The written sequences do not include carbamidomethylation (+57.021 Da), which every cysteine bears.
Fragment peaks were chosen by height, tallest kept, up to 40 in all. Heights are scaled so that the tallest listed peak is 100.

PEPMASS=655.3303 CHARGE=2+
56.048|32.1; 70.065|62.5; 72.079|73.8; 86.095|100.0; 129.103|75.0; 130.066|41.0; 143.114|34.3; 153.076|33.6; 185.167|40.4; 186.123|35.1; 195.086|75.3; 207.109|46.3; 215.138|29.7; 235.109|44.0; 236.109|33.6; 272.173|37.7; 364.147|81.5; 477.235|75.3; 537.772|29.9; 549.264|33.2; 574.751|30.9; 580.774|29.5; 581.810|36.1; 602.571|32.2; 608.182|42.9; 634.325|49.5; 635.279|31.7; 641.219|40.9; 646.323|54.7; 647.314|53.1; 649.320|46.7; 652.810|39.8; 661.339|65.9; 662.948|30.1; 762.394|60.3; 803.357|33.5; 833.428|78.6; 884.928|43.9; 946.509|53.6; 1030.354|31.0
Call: SFELATFQNPR
Reliability: confident, 99%
PTMs: none
Calculated monoisotopic mass: 1308.6463 Da
Mass error: -0.2 ppm
Intensity explained: 42%
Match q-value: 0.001
Protein match: ABC transporter substrate-binding protein (oppA, I3R270)
Termini: one end was not made by the enzyme
Order not fixed by the main ion series: S1-F2, F7-N9, P10-R11
Labelled peaks:
86.095 → L/I immonium
364.147 → b3
833.428 → y7
477.235 → b4
661.339 → y5
70.065 → P immonium
762.394 → y6
646.323 → prec-H2O^2
946.509 → y8
649.320 → b6
207.109 → a2
235.109 → b2
272.173 → y2

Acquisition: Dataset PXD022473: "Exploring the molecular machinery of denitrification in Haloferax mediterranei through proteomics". Taxonomy: Haloferax mediterranei ATCC 33500. The peptides come from proteins digested with trypsin. How were the ions fragmented? By CID.